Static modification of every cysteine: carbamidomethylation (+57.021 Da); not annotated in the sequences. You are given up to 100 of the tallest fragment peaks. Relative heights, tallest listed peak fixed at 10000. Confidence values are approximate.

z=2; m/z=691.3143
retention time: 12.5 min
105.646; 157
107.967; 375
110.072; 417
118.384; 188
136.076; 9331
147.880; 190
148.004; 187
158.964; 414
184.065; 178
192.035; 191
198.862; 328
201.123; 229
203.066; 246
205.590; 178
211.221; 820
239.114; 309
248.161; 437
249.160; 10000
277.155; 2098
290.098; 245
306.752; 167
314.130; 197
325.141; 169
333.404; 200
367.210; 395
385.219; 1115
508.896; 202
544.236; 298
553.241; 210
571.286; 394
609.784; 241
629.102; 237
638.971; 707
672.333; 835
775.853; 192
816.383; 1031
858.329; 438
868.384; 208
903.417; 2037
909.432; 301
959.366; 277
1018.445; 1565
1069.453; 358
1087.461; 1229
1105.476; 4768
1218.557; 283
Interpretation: YLSDSGSTGEHTK [very high]
PTMs: none
Monoisotopic mass: 1380.6157 Da
Precursor error: -1.2 ppm
Share of listed intensity explained: 85%
Bonds covered: 9 of 12
Source protein: Amino acid transporter heavy chain SLC3A2 (SLC3A2, P08195)
Observed mass: 1380.614 Da
Peptide ends: one end was not made by the enzyme
Order not shown by the fragments: G6-S7, G9-E10, T12-K13
Peak annotations: y(2) = 248.161; y(3) = 385.219; y(5) = 571.286; y(6) = 672.333; y(8) = 816.383; y(9) = 903.417; y(10) = 1018.445; y(11) = 1105.476; y(11)++ = 553.241; y(12) = 1218.557; y(12)++ = 609.784; b(2) = 277.155; y(3)-H2O = 367.210; y(11)-H2O = 1087.461; y(11)-H2O++ = 544.236; a(2) = 249.160; LS internal = 201.123; SD internal = 203.066; HT internal = 239.114; SDS internal = 290.098; immonium H = 110.072; immonium Y = 136.076

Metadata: The sample was sourced from Homo sapiens. Sample conditions: material: brain microvessels; extract: tryptic peptides (FASP). Digestion protease: trypsin. For these measurements the instrument was Q Exactive HF and fragmentation was done by HCD.